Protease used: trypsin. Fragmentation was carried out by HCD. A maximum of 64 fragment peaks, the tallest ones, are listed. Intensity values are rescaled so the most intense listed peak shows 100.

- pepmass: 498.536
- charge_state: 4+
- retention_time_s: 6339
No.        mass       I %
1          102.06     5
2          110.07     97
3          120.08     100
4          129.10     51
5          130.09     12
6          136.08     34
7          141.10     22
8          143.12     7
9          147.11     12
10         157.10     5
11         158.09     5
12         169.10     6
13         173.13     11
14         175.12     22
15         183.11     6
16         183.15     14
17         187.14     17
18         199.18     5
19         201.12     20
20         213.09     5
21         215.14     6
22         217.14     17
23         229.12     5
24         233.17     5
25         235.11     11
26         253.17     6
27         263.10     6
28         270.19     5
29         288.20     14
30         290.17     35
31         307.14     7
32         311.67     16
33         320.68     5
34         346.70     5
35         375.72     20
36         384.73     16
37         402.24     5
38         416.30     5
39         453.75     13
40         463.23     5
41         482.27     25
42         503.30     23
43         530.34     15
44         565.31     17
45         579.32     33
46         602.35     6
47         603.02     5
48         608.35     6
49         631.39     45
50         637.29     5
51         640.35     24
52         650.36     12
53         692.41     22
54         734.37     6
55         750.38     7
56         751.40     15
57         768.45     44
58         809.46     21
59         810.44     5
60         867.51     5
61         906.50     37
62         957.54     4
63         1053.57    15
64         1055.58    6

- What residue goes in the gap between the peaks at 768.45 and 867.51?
  The residue mass of valine (V) is 99.07, which matches the gap of 99.06.

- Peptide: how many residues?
  The peptide is 17 residues long.

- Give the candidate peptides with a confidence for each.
  1. APIRPDIVN(deam)FVHTNLRK | 99%

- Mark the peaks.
  110.07 is H immonium | 120.08 is F immonium | 129.10 is y1-H2O | 130.09 is y1-NH3 | 141.10 is a2 | 147.11 is y1 | 169.10 is b2 | 201.12 is int(DI-CO) | 213.09 is int(PD) | 229.12 is int(DI) | 235.11 is int(N(deam)F-CO) | 263.10 is int(N(deam)F) | 270.19 is int(IR) | 375.72 is y6-H2O++ | 384.73 is y6++ | 416.30 is y3 | 482.27 is int(IRPD) | 530.34 is y4 | 565.31 is y9++ | 579.32 is int(PIRPD) | 608.35 is y15+++ | 631.39 is y5 | 650.36 is b6 | 692.41 is int(PIRPDI) | 768.45 is y6 | 867.51 is y7

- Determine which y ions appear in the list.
  y1, y3, y4, y5, y6, y7, y9 and y15.